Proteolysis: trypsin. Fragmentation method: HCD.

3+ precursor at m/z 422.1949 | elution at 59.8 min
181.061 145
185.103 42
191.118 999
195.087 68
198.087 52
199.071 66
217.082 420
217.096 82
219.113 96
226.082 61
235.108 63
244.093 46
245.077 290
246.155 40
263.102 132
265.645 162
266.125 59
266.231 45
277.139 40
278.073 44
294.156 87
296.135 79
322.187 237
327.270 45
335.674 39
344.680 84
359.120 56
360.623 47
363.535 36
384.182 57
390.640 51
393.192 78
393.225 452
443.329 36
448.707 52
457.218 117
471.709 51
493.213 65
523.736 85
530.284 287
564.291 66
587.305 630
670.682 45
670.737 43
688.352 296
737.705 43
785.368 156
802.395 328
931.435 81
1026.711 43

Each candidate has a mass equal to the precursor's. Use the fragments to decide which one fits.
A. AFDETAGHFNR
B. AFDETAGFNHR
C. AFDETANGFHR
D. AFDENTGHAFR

The answer is D, AFDENTGHAFR. Per candidate, the matched b and y ions number 4 for A, 4 for B, 4 for C and 12 for D.

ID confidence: 0.99
Peaks accounted for: 191.118 a2, 195.087 int. GH, 217.082 int. DE-CO, 219.113 b2, 226.082 int. EN-H2O, 235.108 int. FD-CO, 244.093 int. EN, 245.077 int. DE, 263.102 int. FD, 265.645 y4^2, 266.125 int. GHA, 294.156 y5^2, 296.135 int. TGH, 322.187 y2, 335.674 y6-H2O^2, 344.680 y6^2, 359.120 int. DEN, 393.192 y7-NH3^2, 393.225 y3, 457.218 y8-H2O^2, 523.736 y9^2, 530.284 y4, 587.305 y5, 688.352 y6, 785.368 y7-NH3, 802.395 y7, 931.435 y8